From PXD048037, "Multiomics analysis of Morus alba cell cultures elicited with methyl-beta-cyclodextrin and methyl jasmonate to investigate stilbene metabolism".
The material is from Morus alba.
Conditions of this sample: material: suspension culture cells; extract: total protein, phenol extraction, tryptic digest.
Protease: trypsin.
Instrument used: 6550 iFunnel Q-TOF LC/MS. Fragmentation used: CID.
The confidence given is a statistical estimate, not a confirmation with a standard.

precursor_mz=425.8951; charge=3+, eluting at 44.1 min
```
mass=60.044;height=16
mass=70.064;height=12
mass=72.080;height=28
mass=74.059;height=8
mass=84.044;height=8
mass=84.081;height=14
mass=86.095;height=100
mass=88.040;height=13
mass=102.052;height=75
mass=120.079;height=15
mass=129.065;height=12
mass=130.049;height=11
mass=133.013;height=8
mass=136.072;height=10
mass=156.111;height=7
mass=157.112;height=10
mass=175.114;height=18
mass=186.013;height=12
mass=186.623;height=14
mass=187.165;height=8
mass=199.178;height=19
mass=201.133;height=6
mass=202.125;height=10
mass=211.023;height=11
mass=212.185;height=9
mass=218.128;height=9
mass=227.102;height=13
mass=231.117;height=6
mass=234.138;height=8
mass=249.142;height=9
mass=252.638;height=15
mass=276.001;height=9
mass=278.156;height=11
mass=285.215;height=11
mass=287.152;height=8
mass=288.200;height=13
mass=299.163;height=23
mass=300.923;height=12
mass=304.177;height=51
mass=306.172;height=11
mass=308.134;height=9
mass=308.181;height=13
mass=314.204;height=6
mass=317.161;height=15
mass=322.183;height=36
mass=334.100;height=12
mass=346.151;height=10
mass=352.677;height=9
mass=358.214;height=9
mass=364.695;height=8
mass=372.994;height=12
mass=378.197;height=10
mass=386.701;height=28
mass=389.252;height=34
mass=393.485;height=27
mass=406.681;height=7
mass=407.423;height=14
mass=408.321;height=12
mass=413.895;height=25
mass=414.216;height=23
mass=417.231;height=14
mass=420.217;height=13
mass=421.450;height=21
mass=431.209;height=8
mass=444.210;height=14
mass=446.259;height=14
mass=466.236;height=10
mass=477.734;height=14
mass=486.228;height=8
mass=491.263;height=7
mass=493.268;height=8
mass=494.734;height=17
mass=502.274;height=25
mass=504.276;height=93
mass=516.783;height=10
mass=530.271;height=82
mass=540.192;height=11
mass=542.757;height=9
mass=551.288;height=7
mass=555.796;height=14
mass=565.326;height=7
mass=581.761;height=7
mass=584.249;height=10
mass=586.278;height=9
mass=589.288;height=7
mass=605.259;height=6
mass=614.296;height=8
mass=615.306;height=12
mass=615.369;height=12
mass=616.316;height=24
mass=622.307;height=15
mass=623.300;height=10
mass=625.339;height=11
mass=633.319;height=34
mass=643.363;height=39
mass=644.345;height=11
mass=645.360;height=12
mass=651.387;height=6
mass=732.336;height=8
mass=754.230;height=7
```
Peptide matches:
#1 FRPELEDTLR 99%
Modifications: none
Bond coverage: 7 of 9
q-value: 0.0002
Peaks accounted for: 70.064: Imm-P, 74.059: Imm-T, 84.044: Imm-E-H2O, 86.095: Imm-L/I, 88.040: Imm-D, 120.079: Imm-F, 227.102: internal PE, 252.638: y(4) 2+, 287.152: b(2)-NH3, 288.200: y(2), 304.177: b(2), 317.161: y(5) 2+, 322.183: b(5) 2+, 364.695: y(6)-H2O 2+, 378.197: b(6)-NH3 2+, 386.701: b(6) 2+, 389.252: y(3), 420.217: p-NH3 3+, 444.210: b(7) 2+, 486.228: b(8)-NH3 2+, 494.734: b(8) 2+, 502.274: a(4), 504.276: y(4), 530.271: b(4), 551.288: b(9) 2+, 555.796: y(9)-H2O 2+, 615.306: y(5)-H2O, 625.339: b(5)-H2O, 633.319: y(5), 643.363: b(5)